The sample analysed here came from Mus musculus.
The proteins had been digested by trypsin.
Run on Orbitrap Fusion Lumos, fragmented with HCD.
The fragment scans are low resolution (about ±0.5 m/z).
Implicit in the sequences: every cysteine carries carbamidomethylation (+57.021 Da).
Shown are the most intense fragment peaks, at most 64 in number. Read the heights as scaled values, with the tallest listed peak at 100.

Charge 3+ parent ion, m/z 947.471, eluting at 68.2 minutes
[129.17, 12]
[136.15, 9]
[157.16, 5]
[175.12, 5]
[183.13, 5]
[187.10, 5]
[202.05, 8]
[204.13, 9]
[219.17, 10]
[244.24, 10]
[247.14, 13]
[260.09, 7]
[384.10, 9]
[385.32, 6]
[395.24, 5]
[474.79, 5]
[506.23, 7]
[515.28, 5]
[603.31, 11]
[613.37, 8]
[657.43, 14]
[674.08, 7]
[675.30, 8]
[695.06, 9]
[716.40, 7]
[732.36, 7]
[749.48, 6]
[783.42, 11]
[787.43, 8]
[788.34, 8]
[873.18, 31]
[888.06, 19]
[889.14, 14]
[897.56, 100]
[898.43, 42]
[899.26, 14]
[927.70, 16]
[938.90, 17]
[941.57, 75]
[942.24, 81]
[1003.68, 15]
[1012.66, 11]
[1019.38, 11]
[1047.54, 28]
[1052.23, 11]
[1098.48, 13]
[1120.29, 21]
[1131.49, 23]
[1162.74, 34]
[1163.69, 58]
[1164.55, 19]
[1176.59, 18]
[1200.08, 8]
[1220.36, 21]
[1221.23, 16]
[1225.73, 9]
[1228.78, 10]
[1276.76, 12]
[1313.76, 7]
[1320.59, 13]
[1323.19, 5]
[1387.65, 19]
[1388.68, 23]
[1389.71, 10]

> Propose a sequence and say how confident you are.
NSSLLSGFRGGSSYNHETETIFALPR, 99%

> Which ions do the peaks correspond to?
| m/z | ion |
|---|---|
| 136.15 | Imm-Y |
| 157.16 | y1-H2O |
| 175.12 | y1 |
| 202.05 | b2 |
| 384.10 | b4-H2O |
| 515.28 | b5 |
| 603.31 | y5 |
| 657.43 | y11 2+ |
| 675.30 | b19 3+ |
| 716.40 | y6 |
| 788.34 | b8-H2O |
| 897.56 | b17 2+ |
| 938.90 | b18-H2O 2+ |
| 941.57 | precursor-H2O 3+ |
| 1003.68 | b19-H2O 2+ |
| 1012.66 | b19 2+ |
| 1019.38 | b10 |
| 1047.54 | y9 |
| 1120.29 | y20 2+ |
| 1163.69 | y21 2+ or b12 |
| 1176.59 | y10 |
| 1220.36 | y22 2+ |
| 1228.78 | b23 2+ |
| 1313.76 | y11 |
| 1320.59 | y24 2+ |

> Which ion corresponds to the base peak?
That's b17 2+ at m/z 897.56, in other words the first 17 residues (NSSLLSGFRGGSSYNHE), charge 2+.